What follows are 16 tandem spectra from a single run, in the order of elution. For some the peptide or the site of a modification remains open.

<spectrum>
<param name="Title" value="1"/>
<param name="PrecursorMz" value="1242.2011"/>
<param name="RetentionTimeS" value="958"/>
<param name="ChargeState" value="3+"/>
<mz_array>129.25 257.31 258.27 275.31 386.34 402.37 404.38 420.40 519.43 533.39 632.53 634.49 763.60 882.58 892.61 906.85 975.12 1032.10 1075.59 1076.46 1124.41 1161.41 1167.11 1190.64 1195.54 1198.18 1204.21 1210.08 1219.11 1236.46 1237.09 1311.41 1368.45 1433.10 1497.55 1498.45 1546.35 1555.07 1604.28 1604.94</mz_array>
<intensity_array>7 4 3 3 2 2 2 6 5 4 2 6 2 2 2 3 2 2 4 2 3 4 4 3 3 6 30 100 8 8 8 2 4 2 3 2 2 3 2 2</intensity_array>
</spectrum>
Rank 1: AGKYVDEENS(ph)DGETSNHRLQETSSQSYVEEQK
Conf.: about even, 50%
Not ruled out: AGKYVDEENSDGETS(ph)NHRLQETSSQSYVEEQK - less likely, 15%; AGKYVDEENSDGET(ph)SNHRLQETSSQSYVEEQK - less likely, 15%
The doubt is over which residue is modified.
What each peak is, taking the likeliest candidate: 275.31 is y2 | 404.38 is y3 | 533.39 is y4 | 632.53 is y5 | 882.58 is y7 | 1219.11 is y21++ | 1546.35 is y26++ | 420.40 is b4 | 519.43 is b5 | 634.49 is b6 | 763.60 is b7 | 892.61 is b8 | 386.34 is y3-H2O | 1311.41 is y23-H3PO4++ | 1368.45 is y24-H3PO4++ | 1497.55 is y26-H3PO4++ | 1555.07 is y27-H3PO4++ | 402.37 is b4-H2O | 1236.46 is p-H2O+++

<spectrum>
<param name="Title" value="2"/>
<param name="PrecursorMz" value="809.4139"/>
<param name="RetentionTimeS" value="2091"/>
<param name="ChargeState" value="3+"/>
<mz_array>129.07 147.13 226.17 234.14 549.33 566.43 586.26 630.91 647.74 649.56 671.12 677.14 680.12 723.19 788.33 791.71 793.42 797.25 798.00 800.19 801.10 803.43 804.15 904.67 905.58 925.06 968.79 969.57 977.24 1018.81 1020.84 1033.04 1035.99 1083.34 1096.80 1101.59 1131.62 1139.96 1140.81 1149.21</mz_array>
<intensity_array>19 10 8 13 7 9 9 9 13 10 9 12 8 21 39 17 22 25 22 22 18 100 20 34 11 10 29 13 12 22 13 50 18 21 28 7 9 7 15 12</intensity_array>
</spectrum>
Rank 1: QRAEVLQSTQRFFSEQQQSK selected as M+1
Conf.: highly likely, 90%
Chemical formula: C103H165N33O35; Monoisotopic mass: 2424.2146 Da; Matched intensity: 42%; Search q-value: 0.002; From protein: Protein PRRC2C (PRRC2C, Q9Y520)
What each peak is: 147.13 is y1 | 234.14 is y2 | 647.74 is y16+++ | 1035.99 is y17++ | 1149.21 is y19++ | 649.56 is b11++ | 723.19 is b12++ | 904.67 is b15++ | 968.79 is b16++ | 1096.80 is b18++ | 129.07 is y1-H2O | 566.43 is b5-H2O | 803.43 is p-H2O+++

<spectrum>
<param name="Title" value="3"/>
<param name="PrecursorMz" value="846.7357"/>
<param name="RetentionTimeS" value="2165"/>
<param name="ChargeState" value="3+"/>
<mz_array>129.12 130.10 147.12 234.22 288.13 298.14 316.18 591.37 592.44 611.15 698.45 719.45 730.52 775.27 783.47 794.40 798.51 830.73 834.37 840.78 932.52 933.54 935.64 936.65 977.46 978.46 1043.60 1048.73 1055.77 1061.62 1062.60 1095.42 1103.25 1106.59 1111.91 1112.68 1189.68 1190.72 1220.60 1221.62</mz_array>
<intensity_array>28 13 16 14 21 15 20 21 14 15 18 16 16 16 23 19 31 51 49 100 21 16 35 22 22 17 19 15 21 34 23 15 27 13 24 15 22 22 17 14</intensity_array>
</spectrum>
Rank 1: EWILRYAEQQNEEEKNENSK selected as M+1
Conf.: almost certain, 98%
Chemical formula: C108H165N31O40; Monoisotopic mass: 2536.1830 Da; Matched intensity: 58%; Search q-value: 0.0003; From protein: ATP-dependent RNA helicase DHX29 (DHX29, Q7Z478)
What each peak is: 147.12 is y1 | 234.22 is y2 | 591.37 is y5 | 719.45 is y6 | 977.46 is y8 | 1106.59 is y9 | 1220.60 is y10 | 611.15 is y10++ | 1111.91 is y18++ | 316.18 is b2 | 698.45 is b5 | 932.52 is b7 | 1061.62 is b8 | 1189.68 is b9 | 1095.42 is b17++ | 129.12 is y1-H2O | 794.40 is y13-H2O++ | 298.14 is b2-H2O | 1043.60 is b8-H2O | 288.13 is a2 | 840.78 is p-H2O+++ | 978.46 is y8 13C | 1062.60 is b8 13C | 1221.62 is y10 13C

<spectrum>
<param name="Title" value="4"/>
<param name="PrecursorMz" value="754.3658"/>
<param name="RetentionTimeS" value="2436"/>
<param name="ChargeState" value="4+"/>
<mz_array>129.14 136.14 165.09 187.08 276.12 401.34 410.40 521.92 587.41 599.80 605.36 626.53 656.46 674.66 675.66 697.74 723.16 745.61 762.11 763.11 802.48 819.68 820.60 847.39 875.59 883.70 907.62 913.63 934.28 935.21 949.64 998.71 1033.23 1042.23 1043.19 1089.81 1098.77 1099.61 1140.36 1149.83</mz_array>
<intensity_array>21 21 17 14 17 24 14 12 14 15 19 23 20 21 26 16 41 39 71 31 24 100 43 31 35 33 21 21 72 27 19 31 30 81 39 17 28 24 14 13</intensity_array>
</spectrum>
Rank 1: FQGASNLTLSETQN(deam)GDVSEETMGSRKVK
Conf.: more likely than not, 70%
Not ruled out: FQGASNLTLSETQ(deam)NGDVSEETMGSRKVK - less likely, 10%
The doubt is over which residue is modified.
What each peak is, taking the likeliest candidate: 674.66 is y6 | 626.53 is y11++ | 762.11 is y14++ | 819.68 is y15++ | 883.70 is y16++ | 934.28 is y17++ | 998.71 is y18++ | 1042.23 is y19++ | 1098.77 is y20++ | 276.12 is b2 | 605.36 is b6 | 410.40 is b8++ | 129.14 is y1-H2O | 656.46 is y6-H2O | 802.48 is b8-NH3

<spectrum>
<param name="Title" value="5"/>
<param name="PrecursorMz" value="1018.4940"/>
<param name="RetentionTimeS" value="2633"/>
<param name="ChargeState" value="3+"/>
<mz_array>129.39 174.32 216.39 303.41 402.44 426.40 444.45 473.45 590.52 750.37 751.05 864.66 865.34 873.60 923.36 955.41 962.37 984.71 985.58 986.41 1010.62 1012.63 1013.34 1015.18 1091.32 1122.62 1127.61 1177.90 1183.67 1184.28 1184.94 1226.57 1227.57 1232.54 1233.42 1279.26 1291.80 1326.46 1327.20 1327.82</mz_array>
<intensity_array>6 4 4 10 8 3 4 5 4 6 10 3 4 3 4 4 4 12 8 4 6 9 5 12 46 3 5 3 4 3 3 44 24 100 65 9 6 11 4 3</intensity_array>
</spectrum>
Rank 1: ASESSKPWPDATYGTGSASRASAVSELSPR selected as M+1
Conf.: about even, 40%
Not ruled out: EAENPEGEEKEAATLEVERPLPMEVEK - less likely, 5%
More than one sequence is compatible with the scan.
What each peak is, taking the likeliest candidate: 473.45 is y9++ | 984.71 is y20++ | 1232.54 is y24++ | 864.66 is y25+++ | 590.52 is b6 | 873.60 is b8 | 1226.57 is b25++

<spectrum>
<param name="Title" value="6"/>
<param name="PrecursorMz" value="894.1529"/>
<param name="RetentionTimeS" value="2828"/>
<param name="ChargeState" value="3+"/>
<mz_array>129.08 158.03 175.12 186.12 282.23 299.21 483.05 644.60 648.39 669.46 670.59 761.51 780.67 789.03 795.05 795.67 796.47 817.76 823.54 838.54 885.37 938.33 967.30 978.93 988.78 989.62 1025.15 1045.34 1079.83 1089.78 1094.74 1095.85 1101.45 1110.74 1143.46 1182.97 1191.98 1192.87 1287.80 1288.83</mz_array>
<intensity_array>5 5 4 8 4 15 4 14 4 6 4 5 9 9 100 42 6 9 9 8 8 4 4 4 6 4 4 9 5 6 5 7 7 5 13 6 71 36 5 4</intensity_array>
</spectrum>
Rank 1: NALPPVLTTVN(deam)GQSPPEHSAPAKVVR
Conf.: more likely than not, 80%
Not ruled out: NALPPVLTTVNGQ(deam)SPPEHSAPAKVVR - less likely, 10%
The doubt is over which residue is modified.
From protein: La-related protein 1 (LARP1, Q6PKG0)
What each peak is, taking the likeliest candidate: 175.12 is y1 | 669.46 is y6 | 483.05 is y9++ | 1287.80 is y12 | 644.60 is y12++ | 780.67 is y15++ | 938.33 is y18++ | 1045.34 is y20++ | 1094.74 is y21++ | 1143.46 is y22++ | 1191.98 is y23++ | 186.12 is b2 | 299.21 is b3 | 789.03 is y23-H2O+++ | 282.23 is b3-NH3 | 1288.83 is y12 13C

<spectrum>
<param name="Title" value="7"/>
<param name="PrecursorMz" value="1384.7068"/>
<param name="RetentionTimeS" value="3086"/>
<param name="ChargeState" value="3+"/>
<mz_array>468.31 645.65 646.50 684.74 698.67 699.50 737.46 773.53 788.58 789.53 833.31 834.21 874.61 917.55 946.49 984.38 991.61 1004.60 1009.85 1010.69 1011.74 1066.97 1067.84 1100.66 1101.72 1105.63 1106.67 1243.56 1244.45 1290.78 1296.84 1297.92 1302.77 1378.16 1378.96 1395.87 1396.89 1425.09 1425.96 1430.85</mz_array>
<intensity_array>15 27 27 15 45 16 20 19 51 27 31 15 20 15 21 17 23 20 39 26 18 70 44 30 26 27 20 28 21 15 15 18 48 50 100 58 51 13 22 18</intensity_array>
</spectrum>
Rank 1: TNRSSVKTPEPVVPTAPELQPSTSTDQPVTSEPTSQVTR selected as M+3
Conf.: about even, 60%
Not ruled out: TNRSSVKTPEPVVPTAPELQPSTSTDQ(deam)PVTSEPTSQVTR selected as M+2 - less likely, 15%; TNRSSVKTPEPVVPTAPELQ(deam)PSTSTDQPVTSEPTSQVTR selected as M+2 - less likely, 5%; TN(deam)RSSVKTPEPVVPTAPELQPSTSTDQPVTSEPTSQVTR selected as M+2 - less likely, 5%
Deamidation and a 13C precursor both add about 1 Da.
From protein: Mediator of DNA damage checkpoint protein 1 (MDC1, Q14676)
What each peak is, taking the likeliest candidate: 788.58 is y7 | 917.55 is y8 | 1004.60 is y9 | 1105.63 is y10 | 1009.85 is y19++ | 773.53 is b7 | 874.61 is b8 | 1100.66 is b10 | 1296.84 is b12 | 1395.87 is b13 | 698.67 is b13++ | 833.31 is b16++ | 1066.97 is b20++ | 1425.09 is b27++ | 1243.56 is y23++ or b24-H2O++ | 789.53 is y7 13C | 1101.72 is b10 13C | 1106.67 is y10 13C | 1396.89 is b13 13C

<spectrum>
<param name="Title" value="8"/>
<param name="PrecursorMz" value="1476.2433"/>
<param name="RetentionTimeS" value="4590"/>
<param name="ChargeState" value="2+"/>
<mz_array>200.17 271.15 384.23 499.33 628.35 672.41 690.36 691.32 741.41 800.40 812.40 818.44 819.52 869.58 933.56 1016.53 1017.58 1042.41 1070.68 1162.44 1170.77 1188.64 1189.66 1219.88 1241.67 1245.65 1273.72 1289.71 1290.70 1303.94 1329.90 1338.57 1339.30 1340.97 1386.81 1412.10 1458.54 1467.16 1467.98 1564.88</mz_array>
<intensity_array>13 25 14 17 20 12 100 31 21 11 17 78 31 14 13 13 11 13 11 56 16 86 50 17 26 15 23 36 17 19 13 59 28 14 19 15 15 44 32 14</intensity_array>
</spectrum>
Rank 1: AQALEDLAGFKELFQTPGTDKPTTDEK selected as M+1
Conf.: almost certain, 98%
Chemical formula: C130H204N32O46; Monoisotopic mass: 2949.4607 Da; Matched intensity: 76%; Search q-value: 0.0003; From protein: Proliferation marker protein Ki-67 (MKI67, P46013)
What each peak is: 690.36 is y6 | 818.44 is y7 | 933.56 is y8 | 1188.64 is y11 | 1289.71 is y12 | 1564.88 is y14 | 1162.44 is y21++ | 1219.88 is y22++ | 1340.97 is y24++ | 200.17 is b2 | 271.15 is b3 | 384.23 is b4 | 628.35 is b6 | 741.41 is b7 | 812.40 is b8 | 869.58 is b9 | 1016.53 is b10 | 1273.72 is b12 | 1386.81 is b13 | 672.41 is y6-H2O | 800.40 is y7-H2O | 1245.65 is a12 | 1467.16 is p-H2O++ | 691.32 is y6 13C | 819.52 is y7 13C | 1017.58 is b10 13C | 1189.66 is y11 13C | 1290.70 is y12 13C

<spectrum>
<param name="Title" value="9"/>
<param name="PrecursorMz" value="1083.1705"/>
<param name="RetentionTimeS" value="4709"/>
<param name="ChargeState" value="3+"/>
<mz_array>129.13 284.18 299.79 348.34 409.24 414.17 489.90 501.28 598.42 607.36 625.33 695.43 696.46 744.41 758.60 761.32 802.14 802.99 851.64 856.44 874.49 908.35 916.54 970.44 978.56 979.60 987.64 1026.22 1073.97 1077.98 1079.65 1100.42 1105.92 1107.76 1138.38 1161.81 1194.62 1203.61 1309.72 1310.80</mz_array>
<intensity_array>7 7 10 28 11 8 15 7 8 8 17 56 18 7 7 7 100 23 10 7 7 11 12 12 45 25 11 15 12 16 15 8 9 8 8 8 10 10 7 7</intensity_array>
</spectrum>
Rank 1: PDSNPYSLLDTSEPEPPVDSEPGEPPPASAR
Conf.: almost certain, 99%
Chemical formula: C140H211N35O54; Monoisotopic mass: 3246.4841 Da; Error: +1.7 ppm; Matched intensity: 62%; From protein: RNA-binding protein FXR2 (FXR2, P51116)
What each peak is: 501.28 is y5 | 598.42 is y6 | 299.79 is y6++ | 695.43 is y7 | 348.34 is y7++ | 978.56 is y10 | 489.90 is y10++ | 1107.76 is y11 | 1194.62 is y12 | 1309.72 is y13 | 802.14 is y16++ | 1073.97 is y21++ | 414.17 is b4 | 761.32 is b7 | 874.49 is b8 | 987.64 is b9 | 1203.61 is b11 | 856.44 is b8-H2O | 696.46 is y7 13C | 1310.80 is y13 13C

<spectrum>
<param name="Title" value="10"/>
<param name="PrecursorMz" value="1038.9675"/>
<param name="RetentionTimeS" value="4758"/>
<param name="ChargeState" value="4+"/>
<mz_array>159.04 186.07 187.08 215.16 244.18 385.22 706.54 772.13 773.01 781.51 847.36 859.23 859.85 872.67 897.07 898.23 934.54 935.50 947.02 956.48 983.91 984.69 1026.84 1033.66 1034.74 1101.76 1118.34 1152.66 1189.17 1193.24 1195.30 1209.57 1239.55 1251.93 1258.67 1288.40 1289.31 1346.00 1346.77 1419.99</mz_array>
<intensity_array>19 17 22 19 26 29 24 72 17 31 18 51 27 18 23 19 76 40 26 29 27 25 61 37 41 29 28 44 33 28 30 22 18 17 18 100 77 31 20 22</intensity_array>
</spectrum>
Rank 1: N(deam)VLGWQDANSTEFDPTTSHPVVVDMPEHNPGQMGGTMR
Conf.: more likely than not, 75%
What each peak is: 934.54 is y9 | 706.54 is y13++ | 772.13 is y14++ | 1026.84 is y19++ | 1189.17 is y22++ | 1288.40 is y24++ | 859.23 is y24+++ | 1346.00 is y25++ | 1152.66 is y32+++ | 1195.30 is y33+++ | 215.16 is b2 | 385.22 is b4 | 1419.99 is b26++ | 187.08 is a2 | 1239.55 is y23++ or b23-H2O++ | 1034.74 is p-H2O++++ | 159.04 is imm(W) | 935.50 is y9 13C

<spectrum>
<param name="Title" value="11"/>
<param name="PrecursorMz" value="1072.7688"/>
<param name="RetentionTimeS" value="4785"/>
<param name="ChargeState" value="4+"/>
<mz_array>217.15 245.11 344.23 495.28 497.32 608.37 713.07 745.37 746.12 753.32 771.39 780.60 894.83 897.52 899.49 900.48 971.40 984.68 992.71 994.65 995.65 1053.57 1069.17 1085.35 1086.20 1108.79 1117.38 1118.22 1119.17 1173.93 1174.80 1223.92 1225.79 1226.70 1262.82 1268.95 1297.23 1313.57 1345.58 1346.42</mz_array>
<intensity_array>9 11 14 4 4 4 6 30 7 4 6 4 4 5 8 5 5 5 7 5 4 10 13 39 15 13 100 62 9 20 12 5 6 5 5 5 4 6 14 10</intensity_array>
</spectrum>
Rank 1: VEEADGGLQINVDEEPFVLPPAGEM(ox)EQDAQAPDLQRVHK selected as M+1
Conf.: about even, 45%
Not ruled out: VEEADGGLQINVDEEPFVLPPAGEM(ox)EQ(deam)DAQAPDLQRVHK - less likely, 20%; VEEADGGLQINVDEEPFVLPPAGEM(ox)EQDAQ(deam)APDLQRVHK - less likely, 10%; VEEADGGLQINVDEEPFVLPPAGEM(ox)EQDAQAPDLQ(deam)RVHK - less likely, 10%
Deamidation and a 13C precursor both add about 1 Da.
From protein: 28S rRNA (cytosine(4447)-C(5))-methyltransferase (NOP2, P46087)
What each peak is, taking the likeliest candidate: 780.60 is y6 | 992.71 is y8 | 1262.82 is y11 | 713.07 is y19+++ | 1117.38 is y20++ | 745.37 is y20+++ | 1173.93 is y21++ | 1345.58 is y24++ | 897.52 is y24+++ | 771.39 is b8 | 899.49 is b9 | 1225.79 is b12 | 994.65 is b10-H2O | 900.48 is b9 13C | 1226.70 is b12 13C

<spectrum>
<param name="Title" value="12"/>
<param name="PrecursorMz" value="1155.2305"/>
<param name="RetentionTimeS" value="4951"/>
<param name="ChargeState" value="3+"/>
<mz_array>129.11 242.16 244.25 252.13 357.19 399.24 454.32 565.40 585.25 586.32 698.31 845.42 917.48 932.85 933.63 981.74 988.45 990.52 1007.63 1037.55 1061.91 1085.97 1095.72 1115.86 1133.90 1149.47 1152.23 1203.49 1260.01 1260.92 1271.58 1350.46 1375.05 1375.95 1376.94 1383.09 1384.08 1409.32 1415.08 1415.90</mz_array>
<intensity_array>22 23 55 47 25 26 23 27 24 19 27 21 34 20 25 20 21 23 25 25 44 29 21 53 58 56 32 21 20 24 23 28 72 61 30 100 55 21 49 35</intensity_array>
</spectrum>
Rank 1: NHM(ox)WIFVNALIENPTFDSQTKENMTLQPK selected as M+1
Conf.: about even, 40%
Not ruled out: NHM(ox)WIFVNALIEN(deam)PTFDSQTKENMTLQPK - less likely, 20%; NHM(ox)WIFVNALIENPTFDSQTKEN(deam)MTLQPK - less likely, 10%; NHM(ox)WIFVNALIENPTFDSQ(deam)TKENMTLQPK - less likely, 10%
From protein: DNA topoisomerase 2-alpha (TOP2A, P11388)
What each peak is, taking the likeliest candidate: 244.25 is y2 | 932.85 is y16++ | 1203.49 is y21++ | 1260.01 is y22++ | 1383.09 is y24++ | 252.13 is b2 | 399.24 is b3 | 585.25 is b4 | 698.31 is b5 | 845.42 is b6 | 565.40 is b9++ | 129.11 is y1-H2O

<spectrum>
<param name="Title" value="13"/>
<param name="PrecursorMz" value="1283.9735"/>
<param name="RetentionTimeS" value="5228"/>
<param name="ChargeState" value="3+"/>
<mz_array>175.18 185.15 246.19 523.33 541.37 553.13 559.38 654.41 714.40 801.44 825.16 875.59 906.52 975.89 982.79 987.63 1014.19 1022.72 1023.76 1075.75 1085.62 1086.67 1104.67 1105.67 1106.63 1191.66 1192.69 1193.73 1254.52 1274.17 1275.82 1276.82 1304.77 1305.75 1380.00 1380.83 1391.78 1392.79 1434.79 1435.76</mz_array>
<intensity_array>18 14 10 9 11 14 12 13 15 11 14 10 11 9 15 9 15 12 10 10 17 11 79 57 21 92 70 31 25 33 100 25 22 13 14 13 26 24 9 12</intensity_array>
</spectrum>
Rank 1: VISGTTLGYLSPKDMNQPSSSFFSISPTSNSSATIAR selected as M+1
Conf.: highly likely, 90%
Chemical formula: C167H266N44O58S; Monoisotopic mass: 3847.8938 Da; Matched intensity: 55%; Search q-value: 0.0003; From protein: Double-stranded RNA-binding protein Staufen homolog 2 (STAU2, Q9NUL3)
What each peak is: 175.18 is y1 | 246.19 is y2 | 906.52 is y9 | 1104.67 is y11 | 553.13 is y11++ | 1191.66 is y12 | 1304.77 is y13 | 1391.78 is y14 | 1022.72 is y20++ | 559.38 is b6 | 801.44 is y8-H2O | 541.37 is b6-H2O | 654.41 is b7-H2O | 987.63 is b10-H2O | 185.15 is a2 | 1105.67 is y11 13C | 1192.69 is y12 13C | 1305.75 is y13 13C | 1392.79 is y14 13C

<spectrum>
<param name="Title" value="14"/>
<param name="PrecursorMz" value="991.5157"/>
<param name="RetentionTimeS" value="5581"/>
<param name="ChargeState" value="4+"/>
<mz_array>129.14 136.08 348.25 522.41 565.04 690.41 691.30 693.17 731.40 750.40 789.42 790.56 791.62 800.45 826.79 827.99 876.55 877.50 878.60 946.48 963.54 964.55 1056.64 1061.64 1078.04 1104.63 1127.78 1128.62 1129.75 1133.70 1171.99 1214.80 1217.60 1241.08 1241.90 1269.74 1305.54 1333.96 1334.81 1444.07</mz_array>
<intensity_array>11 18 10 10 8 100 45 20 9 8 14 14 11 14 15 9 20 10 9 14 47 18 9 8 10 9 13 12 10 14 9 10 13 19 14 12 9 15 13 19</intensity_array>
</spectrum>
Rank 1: TM(ox)VSLGVKNPLLDLTALEDKPLDEGYGISSVPSASNSK selected as M+1
Conf.: highly likely, 90%
Chemical formula: C172H285N43O61S; Monoisotopic mass: 3961.0242 Da; Matched intensity: 67%; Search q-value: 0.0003; From protein: General transcription factor IIH subunit 1 (GTF2H1, P32780)
What each peak is: 690.41 is y7 | 789.42 is y8 | 876.55 is y9 | 963.54 is y10 | 1133.70 is y12 | 522.41 is b10++ | 1269.74 is b12 | 693.17 is b13++ | 1078.04 is b20++ | 1241.08 is b23++ | 1305.54 is b24++ | 1333.96 is b25++ | 1444.07 is b27++ | 129.14 is y1-H2O | 348.25 is y3 or b3 | 946.48 is b9 or y10-NH3 | 136.08 is imm(Y) | 691.30 is y7 13C | 877.50 is y9 13C | 964.55 is y10 13C

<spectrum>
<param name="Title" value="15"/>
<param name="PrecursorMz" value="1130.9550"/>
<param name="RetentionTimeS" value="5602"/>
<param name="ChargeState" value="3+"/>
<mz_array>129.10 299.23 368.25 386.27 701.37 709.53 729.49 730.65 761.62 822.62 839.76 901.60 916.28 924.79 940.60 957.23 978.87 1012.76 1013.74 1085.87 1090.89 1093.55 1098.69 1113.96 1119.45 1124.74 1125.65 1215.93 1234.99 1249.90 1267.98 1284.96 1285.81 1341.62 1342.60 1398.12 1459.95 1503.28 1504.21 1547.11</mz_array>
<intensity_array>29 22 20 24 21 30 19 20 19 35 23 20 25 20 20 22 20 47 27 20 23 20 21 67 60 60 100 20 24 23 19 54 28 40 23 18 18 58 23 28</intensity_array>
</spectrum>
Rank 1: KAVSPLLLTTTNSSEGLSMGNYIGLINRIAQK selected as M+1
Conf.: more likely than not, 80%
Not ruled out: KAVSPLLLTTTN(deam)SSEGLSMGNYIGLINRIAQK - less likely, 5%
Deamidation and a 13C precursor both add about 1 Da.
From protein: Interferon-induced, double-stranded RNA-activated protein kinase (EIF2AK2, P19525)
What each peak is, taking the likeliest candidate: 729.49 is y6 | 1012.76 is y9 | 1459.95 is y13 | 730.65 is y13++ | 839.76 is y15++ | 924.79 is y17++ | 1284.96 is y24++ | 1341.62 is y25++ | 1398.12 is y26++ | 1503.28 is y28++ | 299.23 is b3 | 386.27 is b4 | 709.53 is b7 | 822.62 is b8 | 129.10 is y1-H2O | 368.25 is b4-H2O | 957.23 is b19-H2O++ | 1125.65 is y10 or b11 | 1013.74 is y9 13C

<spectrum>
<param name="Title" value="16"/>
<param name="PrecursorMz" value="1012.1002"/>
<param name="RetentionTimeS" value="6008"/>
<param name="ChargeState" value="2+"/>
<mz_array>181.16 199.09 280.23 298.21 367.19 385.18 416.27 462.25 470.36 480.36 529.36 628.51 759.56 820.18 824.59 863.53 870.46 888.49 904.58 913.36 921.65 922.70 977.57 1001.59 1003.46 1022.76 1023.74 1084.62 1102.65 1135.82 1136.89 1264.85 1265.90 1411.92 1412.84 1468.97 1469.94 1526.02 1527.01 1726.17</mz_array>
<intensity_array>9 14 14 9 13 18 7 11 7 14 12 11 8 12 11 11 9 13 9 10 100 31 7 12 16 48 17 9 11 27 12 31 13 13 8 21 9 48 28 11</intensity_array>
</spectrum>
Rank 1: PTVSLGGFEITPPVVLRLK
Conf.: almost certain, 99%
Chemical formula: C95H159N23O25; Monoisotopic mass: 2022.1877 Da; Error: -0.9 ppm; Matched intensity: 96%; From protein: Nucleophosmin (NPM1, P06748)
What each peak is: 416.27 is y3 | 529.36 is y4 | 628.51 is y5 | 824.59 is y7 | 921.65 is y8 | 1022.76 is y9 | 1135.82 is y10 | 1264.85 is y11 | 1411.92 is y12 | 1468.97 is y13 | 1526.02 is y14 | 820.18 is y15++ | 1726.17 is y16 | 863.53 is y16++ | 913.36 is y17++ | 199.09 is b2 | 298.21 is b3 | 385.18 is b4 | 759.56 is b8 | 888.49 is b9 | 1001.59 is b10 | 1102.65 is b11 | 181.16 is b2-H2O | 280.23 is b3-H2O | 367.19 is b4-H2O | 480.36 is b5-H2O | 870.46 is b9-H2O | 1084.62 is b11-H2O | 470.36 is a5 | 1003.46 is p-H2O++ | 922.70 is y8 13C | 1023.74 is y9 13C | 1136.89 is y10 13C | 1265.90 is y11 13C | 1412.84 is y12 13C | 1469.94 is y13 13C | 1527.01 is y14 13C

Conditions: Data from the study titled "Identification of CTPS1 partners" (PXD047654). Taxonomy: Homo sapiens. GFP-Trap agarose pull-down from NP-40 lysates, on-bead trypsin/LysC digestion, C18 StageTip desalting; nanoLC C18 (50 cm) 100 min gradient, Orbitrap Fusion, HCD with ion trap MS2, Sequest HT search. Digestion enzyme: trypsin. Fragmentation: HCD; instrument: Orbitrap Fusion. Fragment m/z values are accurate only to about 0.5.